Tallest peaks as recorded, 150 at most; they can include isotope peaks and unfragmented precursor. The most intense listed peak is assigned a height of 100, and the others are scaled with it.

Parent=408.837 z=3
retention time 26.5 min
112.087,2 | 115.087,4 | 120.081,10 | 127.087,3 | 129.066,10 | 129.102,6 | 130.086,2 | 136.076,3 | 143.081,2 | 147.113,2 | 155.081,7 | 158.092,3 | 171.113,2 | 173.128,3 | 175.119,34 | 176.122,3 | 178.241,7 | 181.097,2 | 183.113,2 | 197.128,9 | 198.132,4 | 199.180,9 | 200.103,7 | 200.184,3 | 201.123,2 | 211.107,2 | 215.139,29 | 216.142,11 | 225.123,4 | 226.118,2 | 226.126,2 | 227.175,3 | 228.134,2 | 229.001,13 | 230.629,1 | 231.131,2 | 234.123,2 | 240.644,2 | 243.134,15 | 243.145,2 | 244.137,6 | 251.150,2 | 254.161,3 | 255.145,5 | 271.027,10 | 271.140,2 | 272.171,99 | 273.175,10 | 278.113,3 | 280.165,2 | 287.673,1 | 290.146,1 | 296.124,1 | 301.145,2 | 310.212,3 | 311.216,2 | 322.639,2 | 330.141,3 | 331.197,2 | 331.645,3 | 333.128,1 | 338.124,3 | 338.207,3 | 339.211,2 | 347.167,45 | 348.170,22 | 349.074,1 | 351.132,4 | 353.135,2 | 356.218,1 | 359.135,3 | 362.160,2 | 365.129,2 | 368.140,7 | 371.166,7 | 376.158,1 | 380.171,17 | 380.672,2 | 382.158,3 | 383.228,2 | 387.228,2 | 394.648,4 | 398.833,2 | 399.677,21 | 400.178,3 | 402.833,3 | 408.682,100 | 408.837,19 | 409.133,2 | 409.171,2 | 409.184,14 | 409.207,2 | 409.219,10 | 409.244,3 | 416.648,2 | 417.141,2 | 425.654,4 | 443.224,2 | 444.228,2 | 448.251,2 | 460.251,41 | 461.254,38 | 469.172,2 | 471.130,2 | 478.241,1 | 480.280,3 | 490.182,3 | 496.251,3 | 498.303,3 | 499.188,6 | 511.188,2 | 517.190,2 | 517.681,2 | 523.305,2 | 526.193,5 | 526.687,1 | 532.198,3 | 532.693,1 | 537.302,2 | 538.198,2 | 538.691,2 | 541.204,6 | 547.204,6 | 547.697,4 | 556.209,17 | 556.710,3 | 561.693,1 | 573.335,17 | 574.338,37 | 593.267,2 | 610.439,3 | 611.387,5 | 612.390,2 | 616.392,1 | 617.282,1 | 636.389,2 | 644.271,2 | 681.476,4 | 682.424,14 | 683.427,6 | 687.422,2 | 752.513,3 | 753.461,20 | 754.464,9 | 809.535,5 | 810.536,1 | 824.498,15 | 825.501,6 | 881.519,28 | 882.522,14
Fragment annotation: 175.119 [y1] | 408.837 [p+++] | 556.209 [y9++] | 120.081 [F immonium] | 499.188 [y8++] | 547.204 [y9-H2O++] | 547.697 [y9-NH3++] | 425.654 [y7++] | 136.076 [Y immonium] | 176.122 [y1 isotope] | 556.710 [y9++ isotope] | 496.251 [y4] | 490.182 [y8-H2O++] | 158.092 [y1-NH3] | 402.833 [p-H2O+++] | 593.267 [y5-NH3] | 112.087 [R-NH3 immonium] | 211.107 [b2-NH3] | 417.141 [y7-NH3++] | 228.134 [b2] | 416.648 [y7-H2O++] | 409.171 [p+++ isotope] | 333.128 [y8+++] | 478.241 [y4-H2O]
Match: INFDSNSAYR, carrying a calcium ion in place of two protons (+37.947 Da) at an undetermined site
Confidence in the match: uncertain, 40%
Lower-ranked matches: -

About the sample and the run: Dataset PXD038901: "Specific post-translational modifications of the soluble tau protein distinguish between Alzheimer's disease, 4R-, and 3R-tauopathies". The analysed material came from Homo sapiens. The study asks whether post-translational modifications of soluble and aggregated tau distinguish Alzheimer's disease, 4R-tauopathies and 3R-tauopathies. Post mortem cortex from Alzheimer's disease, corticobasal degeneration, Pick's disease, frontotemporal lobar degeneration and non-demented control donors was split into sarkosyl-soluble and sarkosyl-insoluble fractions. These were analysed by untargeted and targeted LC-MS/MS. Recorded for this sample: material: post mortem brain cortex. The digesting enzyme was trypsin. Mass spectrometer Orbitrap Fusion Lumos, fragmentation HCD.